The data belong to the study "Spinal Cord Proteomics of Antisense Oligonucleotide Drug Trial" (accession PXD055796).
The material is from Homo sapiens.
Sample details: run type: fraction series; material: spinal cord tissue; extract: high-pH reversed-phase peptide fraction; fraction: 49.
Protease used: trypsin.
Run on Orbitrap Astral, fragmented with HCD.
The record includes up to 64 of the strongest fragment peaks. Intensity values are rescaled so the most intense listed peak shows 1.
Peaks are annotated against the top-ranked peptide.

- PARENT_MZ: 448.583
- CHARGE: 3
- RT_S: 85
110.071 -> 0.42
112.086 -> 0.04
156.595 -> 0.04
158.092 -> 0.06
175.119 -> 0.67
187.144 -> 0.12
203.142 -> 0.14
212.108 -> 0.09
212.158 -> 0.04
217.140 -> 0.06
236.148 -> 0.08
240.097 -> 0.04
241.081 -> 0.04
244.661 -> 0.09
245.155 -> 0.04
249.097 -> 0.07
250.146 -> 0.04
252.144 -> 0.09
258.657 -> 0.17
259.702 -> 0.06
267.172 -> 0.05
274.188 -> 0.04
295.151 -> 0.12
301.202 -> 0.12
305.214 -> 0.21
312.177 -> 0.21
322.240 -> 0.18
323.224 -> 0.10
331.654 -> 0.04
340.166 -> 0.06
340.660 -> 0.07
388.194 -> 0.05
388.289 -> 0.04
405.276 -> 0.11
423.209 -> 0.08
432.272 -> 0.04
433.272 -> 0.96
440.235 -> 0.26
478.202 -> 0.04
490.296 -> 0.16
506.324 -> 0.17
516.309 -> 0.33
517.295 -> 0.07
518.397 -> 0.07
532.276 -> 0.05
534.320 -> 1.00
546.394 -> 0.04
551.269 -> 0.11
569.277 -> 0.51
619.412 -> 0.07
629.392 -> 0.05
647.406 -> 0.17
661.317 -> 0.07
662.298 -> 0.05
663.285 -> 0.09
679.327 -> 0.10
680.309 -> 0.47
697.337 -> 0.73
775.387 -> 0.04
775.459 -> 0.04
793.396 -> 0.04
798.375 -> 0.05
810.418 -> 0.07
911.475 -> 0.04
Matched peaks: 110.071 [H immonium] | 112.086 [R-17 immonium] | 156.595 [y2^2] | 158.092 [y1-17] | 175.119 [y1] | 212.108 [y3-17^2] | 295.151 [y2-17] | 305.214 [cleaved tag] | 312.177 [y2] | 340.166 [y5-18^2] | 340.660 [y5-17^2] | 405.276 [a1] | 423.209 [y3-17] | 433.272 [b1] | 440.235 [y3] | 506.324 [a2] | 516.309 [b2-18] | 517.295 [b2-17] | 534.320 [b2] | 551.269 [y4-18] | 569.277 [y4] | 619.412 [a3] | 629.392 [b3-18] | 647.406 [b3] | 679.327 [y5-18] | 680.309 [y5-17] | 697.337 [y5] | 775.459 [b4] | 793.396 [y6-17] | 810.418 [y6] | 911.475 [y7]
Ranking:
1. [+304.2071]-QTLQEQHR - 99%
Formula: C50[13C]7H95N17[15N]2O18
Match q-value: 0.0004
From protein: Pleckstrin homology domain-containing family A member 7 (PLEKHA7, Q6IQ23)
Precursor neutral mass: 1342.727 Da